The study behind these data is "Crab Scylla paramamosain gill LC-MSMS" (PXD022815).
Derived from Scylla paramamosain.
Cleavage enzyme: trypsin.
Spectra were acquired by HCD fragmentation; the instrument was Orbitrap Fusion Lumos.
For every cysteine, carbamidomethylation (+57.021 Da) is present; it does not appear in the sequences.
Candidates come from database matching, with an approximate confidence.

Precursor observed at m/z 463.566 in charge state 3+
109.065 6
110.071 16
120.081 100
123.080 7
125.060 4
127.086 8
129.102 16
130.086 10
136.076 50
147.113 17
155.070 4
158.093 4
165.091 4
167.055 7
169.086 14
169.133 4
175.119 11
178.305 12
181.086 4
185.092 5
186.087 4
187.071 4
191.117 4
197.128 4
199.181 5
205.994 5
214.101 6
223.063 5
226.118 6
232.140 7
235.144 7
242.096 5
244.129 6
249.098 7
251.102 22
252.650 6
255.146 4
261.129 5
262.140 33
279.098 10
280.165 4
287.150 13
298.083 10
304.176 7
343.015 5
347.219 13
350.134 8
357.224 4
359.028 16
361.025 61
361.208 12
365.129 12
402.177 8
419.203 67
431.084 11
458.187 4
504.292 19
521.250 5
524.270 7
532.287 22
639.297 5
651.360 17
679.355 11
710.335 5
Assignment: FRDIFADYVDK
Estimated confidence: 0.99
PTMs: none | Monoisotopic mass: 1387.6772 Da | Explained intensity: 58% | Cleavages seen: 9 of 10 | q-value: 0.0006 | Species: Scylla paramamosain | Neutral mass: 1387.676 Da
Identified fragments:
109.065 6 unknown
110.071 16 unknown
120.081 100 imm(F)
123.080 7 unknown
125.060 4 unknown
127.086 8 unknown
129.102 16 y1-H2O
130.086 10 y1-NH3
136.076 50 imm(Y)
147.113 17 y1
155.070 4 unknown
158.093 4 unknown
165.091 4 unknown
167.055 7 unknown
169.086 14 unknown
169.133 4 unknown
175.119 11 unknown
178.305 12 unknown
181.086 4 unknown
185.092 5 unknown
186.087 4 unknown
187.071 4 internal AD
191.117 4 unknown
197.128 4 unknown
199.181 5 unknown
205.994 5 unknown
214.101 6 unknown
223.063 5 unknown
226.118 6 unknown
232.140 7 unknown
235.144 7 unknown
242.096 5 unknown
244.129 6 y2-H2O
249.098 7 unknown
251.102 22 internal DY-CO
252.650 6 unknown
255.146 4 unknown
261.129 5 unknown
262.140 33 y2
279.098 10 internal DY
280.165 4 unknown
287.150 13 b2-NH3
298.083 10 unknown
304.176 7 b2
343.015 5 unknown
347.219 13 unknown
350.134 8 internal ADY
357.224 4 unknown
359.028 16 unknown
361.025 61 unknown
361.208 12 y3
365.129 12 unknown
402.177 8 b3-NH3
419.203 67 b3
431.084 11 unknown
458.187 4 unknown
504.292 19 a4
521.250 5 unknown
524.270 7 y4
532.287 22 b4
639.297 5 y5
651.360 17 a5
679.355 11 b5
710.335 5 y6